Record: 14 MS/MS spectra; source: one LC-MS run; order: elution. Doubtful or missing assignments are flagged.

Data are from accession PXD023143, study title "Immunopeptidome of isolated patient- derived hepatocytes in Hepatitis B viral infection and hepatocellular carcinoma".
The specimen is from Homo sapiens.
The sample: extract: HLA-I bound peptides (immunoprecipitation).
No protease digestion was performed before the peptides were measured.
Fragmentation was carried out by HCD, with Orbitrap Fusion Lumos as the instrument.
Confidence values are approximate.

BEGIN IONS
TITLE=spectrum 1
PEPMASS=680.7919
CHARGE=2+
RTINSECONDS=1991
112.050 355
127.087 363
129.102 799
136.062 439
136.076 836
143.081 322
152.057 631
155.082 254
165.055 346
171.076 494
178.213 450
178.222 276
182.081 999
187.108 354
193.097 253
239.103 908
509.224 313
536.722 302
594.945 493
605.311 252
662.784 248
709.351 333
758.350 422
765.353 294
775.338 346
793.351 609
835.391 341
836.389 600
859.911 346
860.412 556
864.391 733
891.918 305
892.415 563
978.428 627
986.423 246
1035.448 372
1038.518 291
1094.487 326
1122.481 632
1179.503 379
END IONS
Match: ETDRAGYANGSGY
Probability correct: 98%
Fragment annotation: [(136.076, "imm(Y)"), (182.081, "y_1"), (239.103, "y_2"), (509.224, "b_10-18^2"), (765.353, "a_7"), (775.338, "b_7-18"), (793.351, "b_7"), (836.389, "a_8"), (864.391, "b_8"), (978.428, "b_9"), (1035.448, "b_10"), (1094.487, "a_11"), (1122.481, "b_11"), (1179.503, "b_12")]

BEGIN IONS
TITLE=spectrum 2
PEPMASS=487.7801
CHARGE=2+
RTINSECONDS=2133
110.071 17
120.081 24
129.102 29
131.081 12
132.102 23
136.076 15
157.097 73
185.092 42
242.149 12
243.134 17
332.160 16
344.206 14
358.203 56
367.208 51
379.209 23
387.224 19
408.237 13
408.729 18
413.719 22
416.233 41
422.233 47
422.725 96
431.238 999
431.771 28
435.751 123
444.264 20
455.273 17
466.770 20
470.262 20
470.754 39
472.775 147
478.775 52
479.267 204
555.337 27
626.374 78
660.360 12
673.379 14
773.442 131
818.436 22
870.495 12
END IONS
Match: SPFARRQL
Probability correct: 90%
Fragment annotation: [(120.081, "imm(F)"), (132.102, "y_1"), (157.097, "a_2"), (185.092, "b_2"), (242.149, "y_2-18"), (243.134, "y_2-17"), (332.160, "b_3"), (358.203, "b_6^2"), (387.224, "y_6-17^2"), (413.719, "b_7-17^2"), (422.233, "b_7^2"), (435.751, "y_7-17^2"), (444.264, "y_7^2"), (478.775, "precursor-18^2"), (479.267, "precursor-17^2"), (555.337, "y_4-17"), (626.374, "y_5-17"), (773.442, "y_6-17"), (870.495, "y_7-17")]

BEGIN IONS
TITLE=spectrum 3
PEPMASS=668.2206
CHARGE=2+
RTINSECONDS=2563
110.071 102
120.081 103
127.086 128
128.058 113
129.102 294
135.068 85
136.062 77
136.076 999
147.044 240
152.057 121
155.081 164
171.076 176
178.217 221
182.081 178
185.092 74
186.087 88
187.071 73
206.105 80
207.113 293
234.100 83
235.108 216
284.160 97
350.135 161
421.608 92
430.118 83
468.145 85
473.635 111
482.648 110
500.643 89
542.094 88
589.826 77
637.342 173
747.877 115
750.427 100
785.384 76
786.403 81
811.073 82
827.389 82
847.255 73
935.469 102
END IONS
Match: not identified

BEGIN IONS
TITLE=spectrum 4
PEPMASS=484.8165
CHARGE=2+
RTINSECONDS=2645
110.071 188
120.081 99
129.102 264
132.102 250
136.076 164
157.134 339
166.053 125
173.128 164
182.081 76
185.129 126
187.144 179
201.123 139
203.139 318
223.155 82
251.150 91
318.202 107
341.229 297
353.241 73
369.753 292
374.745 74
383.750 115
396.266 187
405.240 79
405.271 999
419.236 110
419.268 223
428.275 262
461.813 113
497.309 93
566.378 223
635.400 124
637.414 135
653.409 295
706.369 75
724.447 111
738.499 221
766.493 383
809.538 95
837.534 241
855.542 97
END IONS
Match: LAGGRVVLAL
Probability correct: 60%
Alternative assignments: LARALQLAL [25%]
More than one peptide fits the precursor and some of the fragments.
Fragment annotation (best match): [(132.102, "y_1"), (157.134, "a_2"), (185.129, "b_2"), (203.139, "y_2"), (318.202, "b_7-18^2"), (374.745, "b_8-18^2"), (383.750, "b_8^2"), (419.268, "b_9^2"), (428.275, "y_9^2"), (635.400, "b_7-18"), (653.409, "b_7"), (738.499, "a_8"), (766.493, "b_8"), (809.538, "a_9"), (837.534, "b_9"), (855.542, "y_9")]

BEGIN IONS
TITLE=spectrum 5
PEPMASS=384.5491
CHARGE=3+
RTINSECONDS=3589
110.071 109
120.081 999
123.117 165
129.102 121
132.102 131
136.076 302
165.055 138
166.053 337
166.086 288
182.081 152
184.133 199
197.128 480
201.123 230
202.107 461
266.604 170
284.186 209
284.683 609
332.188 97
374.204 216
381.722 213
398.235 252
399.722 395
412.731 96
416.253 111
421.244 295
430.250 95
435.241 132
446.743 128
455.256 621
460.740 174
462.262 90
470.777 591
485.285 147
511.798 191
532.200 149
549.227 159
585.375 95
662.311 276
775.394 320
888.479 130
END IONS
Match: no confident match

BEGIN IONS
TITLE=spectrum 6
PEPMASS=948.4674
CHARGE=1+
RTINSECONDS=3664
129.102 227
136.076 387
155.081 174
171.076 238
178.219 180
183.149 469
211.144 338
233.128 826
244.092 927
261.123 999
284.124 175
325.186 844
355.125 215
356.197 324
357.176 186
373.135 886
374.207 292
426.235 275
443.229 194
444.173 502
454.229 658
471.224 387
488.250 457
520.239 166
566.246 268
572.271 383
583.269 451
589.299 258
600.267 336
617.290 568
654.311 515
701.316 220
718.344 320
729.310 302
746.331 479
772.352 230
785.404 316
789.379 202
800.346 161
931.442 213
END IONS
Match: YPINEEAL
Probability correct: 95%
Fragment annotation: [(136.076, "imm(Y)"), (233.128, "a_2"), (261.123, "b_2"), (325.186, "internal-PIN"), (355.125, "internal-NEE-18"), (357.176, "internal-INE"), (373.135, "internal-NEE"), (374.207, "b_3"), (444.173, "internal-NEEA"), (454.229, "internal-PINE"), (471.224, "b_4-17"), (488.250, "b_4"), (583.269, "internal-PINEE"), (589.299, "a_5"), (600.267, "b_5-17"), (617.290, "b_5"), (654.311, "internal-PINEEA"), (718.344, "a_6"), (729.310, "b_6-17"), (746.331, "b_6"), (785.404, "y_7"), (800.346, "b_7-17"), (931.442, "precursor-17")]

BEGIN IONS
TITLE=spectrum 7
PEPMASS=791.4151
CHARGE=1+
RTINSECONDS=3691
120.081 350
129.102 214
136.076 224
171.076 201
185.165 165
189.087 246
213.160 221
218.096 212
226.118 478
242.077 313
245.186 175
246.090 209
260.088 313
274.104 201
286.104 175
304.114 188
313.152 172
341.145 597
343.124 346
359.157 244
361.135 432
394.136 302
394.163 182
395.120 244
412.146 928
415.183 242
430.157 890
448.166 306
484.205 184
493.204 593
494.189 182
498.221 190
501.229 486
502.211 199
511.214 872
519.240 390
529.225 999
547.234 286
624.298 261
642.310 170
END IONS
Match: STDGSVLL
Probability correct: 90%
Fragment annotation: [(189.087, "b_2"), (242.077, "internal-DGS-18"), (245.186, "y_2"), (260.088, "internal-DGS"), (274.104, "internal-TDG"), (304.114, "b_3"), (343.124, "b_4-18"), (359.157, "internal-DGSV"), (361.135, "b_4"), (430.157, "b_5-18"), (448.166, "b_5"), (519.240, "a_6"), (529.225, "b_6-18"), (547.234, "b_6"), (642.310, "b_7-18")]

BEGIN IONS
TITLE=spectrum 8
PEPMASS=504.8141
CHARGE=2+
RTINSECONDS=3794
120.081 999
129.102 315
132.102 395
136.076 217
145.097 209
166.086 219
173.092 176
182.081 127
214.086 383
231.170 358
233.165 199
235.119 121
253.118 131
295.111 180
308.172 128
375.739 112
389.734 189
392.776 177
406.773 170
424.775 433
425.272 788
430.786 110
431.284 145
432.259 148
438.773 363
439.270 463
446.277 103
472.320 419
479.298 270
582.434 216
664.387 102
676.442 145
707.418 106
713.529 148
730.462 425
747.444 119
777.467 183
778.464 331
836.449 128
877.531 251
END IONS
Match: FGKVKFAVL
Probability correct: 90%
Fragment annotation: [(120.081, "imm(F)"), (132.102, "y_1"), (231.170, "y_2"), (389.734, "b_7^2"), (431.284, "y_8^2"), (432.259, "b_4"), (439.270, "b_8^2"), (446.277, "internal-VKFA"), (676.442, "y_6"), (707.418, "b_6"), (778.464, "b_7"), (877.531, "b_8")]

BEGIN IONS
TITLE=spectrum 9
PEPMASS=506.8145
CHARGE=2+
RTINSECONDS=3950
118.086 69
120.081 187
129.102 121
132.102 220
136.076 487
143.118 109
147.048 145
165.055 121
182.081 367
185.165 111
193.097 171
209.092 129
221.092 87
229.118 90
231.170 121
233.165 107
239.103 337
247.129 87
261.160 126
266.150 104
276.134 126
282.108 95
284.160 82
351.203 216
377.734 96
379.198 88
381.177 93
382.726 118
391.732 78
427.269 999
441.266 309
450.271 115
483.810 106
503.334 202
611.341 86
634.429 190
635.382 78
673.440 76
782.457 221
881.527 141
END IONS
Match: [Gln->pyro-Glu]-QPAVKKFVL
Probability correct: 80%
Fragment annotation: [(120.081, "imm(F)"), (132.102, "y_1"), (209.092, "b_2"), (231.170, "y_2"), (351.203, "a_4"), (379.198, "b_4"), (382.726, "b_7-18^2"), (391.732, "b_7^2"), (441.266, "b_8^2"), (503.334, "internal-VKKF"), (634.429, "y_5"), (635.382, "b_6"), (782.457, "b_7"), (881.527, "b_8")]

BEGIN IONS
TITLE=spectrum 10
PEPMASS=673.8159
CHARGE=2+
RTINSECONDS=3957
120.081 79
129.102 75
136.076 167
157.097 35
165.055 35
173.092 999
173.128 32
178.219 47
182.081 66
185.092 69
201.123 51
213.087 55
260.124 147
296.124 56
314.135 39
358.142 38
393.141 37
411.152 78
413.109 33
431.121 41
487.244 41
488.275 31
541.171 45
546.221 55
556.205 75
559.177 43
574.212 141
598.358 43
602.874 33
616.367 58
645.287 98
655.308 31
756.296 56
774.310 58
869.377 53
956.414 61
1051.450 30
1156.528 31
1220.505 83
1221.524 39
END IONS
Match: no reliable match

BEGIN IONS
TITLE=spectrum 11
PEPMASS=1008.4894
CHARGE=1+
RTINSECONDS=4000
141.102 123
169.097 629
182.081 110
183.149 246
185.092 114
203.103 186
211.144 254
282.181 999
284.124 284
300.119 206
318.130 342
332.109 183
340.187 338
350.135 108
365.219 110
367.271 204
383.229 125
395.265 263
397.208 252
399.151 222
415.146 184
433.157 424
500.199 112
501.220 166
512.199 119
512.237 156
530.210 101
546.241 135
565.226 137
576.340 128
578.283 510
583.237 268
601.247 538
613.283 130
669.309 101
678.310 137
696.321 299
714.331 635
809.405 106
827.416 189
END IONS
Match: TTDDPALLY
Probability correct: 98%
Fragment annotation: [(182.081, "y_1"), (203.103, "b_2"), (282.181, "internal-PAL"), (284.124, "internal-DPA"), (318.130, "b_3"), (332.109, "internal-TDD"), (395.265, "internal-PALL"), (397.208, "internal-DPAL"), (399.151, "internal-DDPA"), (415.146, "b_4-18"), (433.157, "b_4"), (512.199, "b_5-18"), (530.210, "b_5"), (576.340, "y_5"), (583.237, "b_6-18"), (601.247, "b_6"), (696.321, "b_7-18"), (714.331, "b_7"), (809.405, "b_8-18"), (827.416, "b_8")]

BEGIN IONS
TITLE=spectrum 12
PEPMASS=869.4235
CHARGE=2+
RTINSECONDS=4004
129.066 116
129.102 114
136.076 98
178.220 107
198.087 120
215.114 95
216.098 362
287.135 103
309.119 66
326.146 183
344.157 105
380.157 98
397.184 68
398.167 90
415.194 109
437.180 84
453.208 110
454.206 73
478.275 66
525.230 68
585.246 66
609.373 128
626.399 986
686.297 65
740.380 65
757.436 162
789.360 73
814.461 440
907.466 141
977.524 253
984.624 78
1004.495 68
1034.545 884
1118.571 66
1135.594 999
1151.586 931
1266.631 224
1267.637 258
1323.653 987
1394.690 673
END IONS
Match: not identified

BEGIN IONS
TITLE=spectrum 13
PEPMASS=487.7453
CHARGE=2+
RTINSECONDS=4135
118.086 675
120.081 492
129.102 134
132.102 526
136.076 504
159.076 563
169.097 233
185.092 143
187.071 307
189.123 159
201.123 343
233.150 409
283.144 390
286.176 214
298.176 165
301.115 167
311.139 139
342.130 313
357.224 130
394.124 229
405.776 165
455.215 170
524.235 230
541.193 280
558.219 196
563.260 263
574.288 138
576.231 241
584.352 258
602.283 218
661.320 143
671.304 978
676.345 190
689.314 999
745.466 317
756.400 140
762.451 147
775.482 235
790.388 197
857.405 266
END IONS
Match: LPDEFSPAV
Probability correct: 90%
Fragment annotation: [(118.086, "y_1"), (120.081, "imm(F)"), (189.123, "y_2"), (286.176, "y_3"), (298.176, "a_3"), (342.130, "internal-PDE"), (455.215, "b_4"), (574.288, "a_5"), (576.231, "internal-PDEFS"), (602.283, "b_5"), (661.320, "a_6"), (671.304, "b_6-18"), (689.314, "b_6"), (857.405, "b_8")]

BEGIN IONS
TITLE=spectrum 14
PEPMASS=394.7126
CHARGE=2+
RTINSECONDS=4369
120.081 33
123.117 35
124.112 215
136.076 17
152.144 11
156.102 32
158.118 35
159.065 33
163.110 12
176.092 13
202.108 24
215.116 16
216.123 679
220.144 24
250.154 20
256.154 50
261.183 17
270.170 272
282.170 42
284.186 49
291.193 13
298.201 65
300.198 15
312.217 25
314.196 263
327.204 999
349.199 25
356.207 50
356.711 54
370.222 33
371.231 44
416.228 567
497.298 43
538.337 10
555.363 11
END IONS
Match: unidentified